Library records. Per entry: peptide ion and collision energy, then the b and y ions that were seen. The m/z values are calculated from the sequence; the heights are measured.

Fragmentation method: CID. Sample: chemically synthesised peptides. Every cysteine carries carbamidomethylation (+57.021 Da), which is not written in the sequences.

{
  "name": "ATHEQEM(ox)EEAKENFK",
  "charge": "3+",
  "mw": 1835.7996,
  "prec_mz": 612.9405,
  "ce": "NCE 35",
  "mz": [173.09,220.10,269.14,284.13,294.18,310.15,333.18,348.65,368.70,408.22,422.17,433.22,439.19,486.69,497.75,537.27,567.25,571.26,586.73,635.78,650.78,665.36,696.29,699.81,715.30,736.40,764.34,772.32,832.86,843.33,845.85,865.44,883.39,972.37,994.48,1101.42,1141.52,1172.45,1270.56,1300.55,1398.62,1429.59,1527.66],
  "relInt": [1,1,1,1,3,8,1,1,21,7,2,6,9,1,3,14,6,11,100,9,2,10,9,28,7,18,79,8,51,4,10,8,1,5,5,6,1,5,1,1,1,1,1],
  "assignment": ["b(2)","b(4)^2","y(4)^2","b(5)^2","y(2)","b(3)","y(5)^2","b(6)^2","y(6)^2","y(3)","b(7)^2","y(7)^2","b(4)","b(8)^2","y(8)^2","y(4)","b(5)","y(9)^2","b(10)^2","y(10)^2","b(11)^2","y(5)","b(6)","y(11)^2","b(12)^2","y(6)","y(12)^2","b(13)^2","y(13)^2","b(7)","b(14)^2","y(7)","y(14)^2","b(8)","y(8)","b(9)","y(9)","b(10)","y(10)","b(11)","y(11)","b(12)","y(12)"]
}

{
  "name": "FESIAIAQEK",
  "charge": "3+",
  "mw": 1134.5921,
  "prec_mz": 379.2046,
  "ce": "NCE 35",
  "mz": [147.11,238.13,276.16,277.12,330.19,364.15,404.21,430.25,475.25,494.77,548.27,588.34,659.37,661.36,732.39,859.49,860.45,989.49],
  "relInt": [6,1,1,29,1,4,1,100,2,46,1,2,1,1,1,1,1,1],
  "assignment": ["y(1)","y(4)^2","y(2)","b(2)","y(6)^2","b(3)","y(3)","y(8)^2","y(4)","y(9)^2","b(5)","y(5)","y(6)","b(6)","b(7)","y(8)","b(8)","b(9)"]
}

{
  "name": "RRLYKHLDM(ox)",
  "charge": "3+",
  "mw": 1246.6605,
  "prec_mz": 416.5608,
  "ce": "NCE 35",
  "mz": [157.11,166.05,213.65,266.12,281.08,295.18,313.21,330.16,359.23,394.16,411.69,426.29,427.76,484.30,531.22,541.81,546.29,589.36,659.32,717.45,822.38,854.51,935.47],
  "relInt": [1,20,1,1,11,1,1,1,29,17,1,1,5,46,6,100,1,2,1,1,1,1,1],
  "assignment": ["b(2)^2","y(1)","b(3)^2","y(4)^2","y(2)","b(4)^2","b(2)","y(5)^2","b(5)^2","y(3)","y(6)^2","b(3)","b(6)^2","b(7)^2","y(4)","b(8)^2","y(8)^2","b(4)","y(5)","b(5)","y(6)","b(6)","y(7)"]
}

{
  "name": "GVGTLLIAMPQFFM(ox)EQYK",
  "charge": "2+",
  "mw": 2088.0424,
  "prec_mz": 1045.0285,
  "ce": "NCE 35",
  "mz": [310.18,428.25,438.23,541.33,567.28,617.28,654.42,714.31,718.32,725.46,774.86,831.41,856.50,861.38,887.95,938.47,953.55,1008.45,1016.52,1081.61,1136.51,1228.68,1233.56,1364.60,1375.74,1435.64,1522.78,1548.72,1651.82,1661.81,1774.89,1779.88,1942.94],
  "relInt": [1,1,1,2,5,1,6,3,1,9,2,1,22,3,3,2,1,7,4,1,1,2,100,37,6,42,7,14,1,4,1,1,1],
  "assignment": ["y(2)","b(5)","y(3)","b(6)","y(4)","y(9)^2","b(7)","y(5)","y(11)^2","b(8)","y(12)^2","y(13)^2","b(9)","y(6)","y(14)^2","y(15)^2","b(10)","y(7)","y(17)^2","b(11)","y(8)","b(12)","y(9)","y(10)","b(13)","y(11)","b(14)","y(12)","b(15)","y(13)","y(14)","b(16)","b(17)"]
}

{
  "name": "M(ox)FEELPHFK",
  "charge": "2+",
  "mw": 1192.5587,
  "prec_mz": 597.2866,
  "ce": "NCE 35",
  "mz": [294.18,295.11,321.19,424.15,431.24,450.23,450.70,524.23,528.29,553.20,641.38,666.28,763.33,770.42,899.46,900.39,1046.53,1047.46],
  "relInt": [10,24,1,21,7,2,2,3,100,21,25,22,2,43,55,35,6,14],
  "assignment": ["y(2)","b(2)","y(5)^2","b(3)","y(3)","y(7)^2","b(7)^2","b(8)^2","y(4)","b(4)","y(5)","b(5)","b(6)","y(6)","y(7)","b(7)","y(8)","b(8)"]
}

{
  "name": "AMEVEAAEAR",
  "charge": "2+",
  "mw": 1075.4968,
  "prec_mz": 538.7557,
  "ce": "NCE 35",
  "mz": [175.12,203.08,246.16,259.14,323.66,332.13,373.20,375.20,431.20,437.72,446.24,503.24,517.27,560.24,631.28,646.32,702.31,745.38,831.36,874.43,902.39,1005.47],
  "relInt": [19,28,21,1,1,33,1,45,41,23,49,8,62,24,33,100,30,64,18,82,7,1],
  "assignment": ["y(1)","b(2)","y(2)","y(5)^2","y(6)^2","b(3)","y(7)^2","y(3)","b(4)","y(8)^2","y(4)","y(9)^2","y(5)","b(5)","b(6)","y(6)","b(7)","y(7)","b(8)","y(8)","b(9)","y(9)"]
}